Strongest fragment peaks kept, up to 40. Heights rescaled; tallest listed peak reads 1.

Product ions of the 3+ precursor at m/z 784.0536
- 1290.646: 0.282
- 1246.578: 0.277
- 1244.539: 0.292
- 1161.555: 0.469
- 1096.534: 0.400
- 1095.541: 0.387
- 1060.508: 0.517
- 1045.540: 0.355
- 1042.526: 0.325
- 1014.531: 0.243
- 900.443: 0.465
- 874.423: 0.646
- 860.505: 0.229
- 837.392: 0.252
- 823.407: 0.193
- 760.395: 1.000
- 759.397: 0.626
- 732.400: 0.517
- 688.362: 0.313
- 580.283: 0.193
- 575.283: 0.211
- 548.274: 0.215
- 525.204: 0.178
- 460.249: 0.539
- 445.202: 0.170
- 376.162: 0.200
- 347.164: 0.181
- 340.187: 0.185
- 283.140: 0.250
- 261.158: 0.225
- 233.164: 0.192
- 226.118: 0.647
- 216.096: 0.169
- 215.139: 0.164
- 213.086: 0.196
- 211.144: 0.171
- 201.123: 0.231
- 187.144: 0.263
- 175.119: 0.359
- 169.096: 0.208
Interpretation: REPYTLPQGFTWDALDLGDR - secure
Modified residues: none; Share of listed intensity explained: 60%; Backbone bonds with an ion: 11 of 19; Protein match: Glycylpeptide N-tetradecanoyltransferase (NMT1, A0A8C0MIU6); Taxon: Canis lupus; Measured neutral mass: 2349.139 Da; Residues whose order the peaks leave open: R1-L6, P7-G9, G18-D19
Assigned peaks:
- 1290.646: 0.282 b11
- 1246.578: 0.277 unknown
- 1244.539: 0.292 unknown
- 1161.555: 0.469 y10
- 1096.534: 0.400 unknown
- 1095.541: 0.387 unknown
- 1060.508: 0.517 y9
- 1045.540: 0.355 unknown
- 1042.526: 0.325 b9
- 1014.531: 0.243 a9
- 900.443: 0.465 unknown
- 874.423: 0.646 y8
- 860.505: 0.229 unknown
- 837.392: 0.252 unknown
- 823.407: 0.193 unknown
- 760.395: 1.000 b6
- 759.397: 0.626 y7
- 732.400: 0.517 a6
- 688.362: 0.313 y6
- 580.283: 0.193 unknown
- 575.283: 0.211 y5
- 548.274: 0.215 unknown
- 525.204: 0.178 unknown
- 460.249: 0.539 y4
- 445.202: 0.170 unknown
- 376.162: 0.200 unknown
- 347.164: 0.181 y3
- 340.187: 0.185 unknown
- 283.140: 0.250 int(PQG)
- 261.158: 0.225 unknown
- 233.164: 0.192 unknown
- 226.118: 0.647 int(PQ)
- 216.096: 0.169 unknown
- 215.139: 0.164 int(TL)
- 213.086: 0.196 unknown
- 211.144: 0.171 int(LP)
- 201.123: 0.231 unknown
- 187.144: 0.263 int(TL-28)
- 175.119: 0.359 y1
- 169.096: 0.208 unknown

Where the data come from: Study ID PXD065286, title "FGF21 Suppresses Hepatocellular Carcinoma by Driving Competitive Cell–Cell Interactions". This sample is of Canis lupus familiaris origin. Protease: trypsin. Instrument of acquisition: Q Exactive.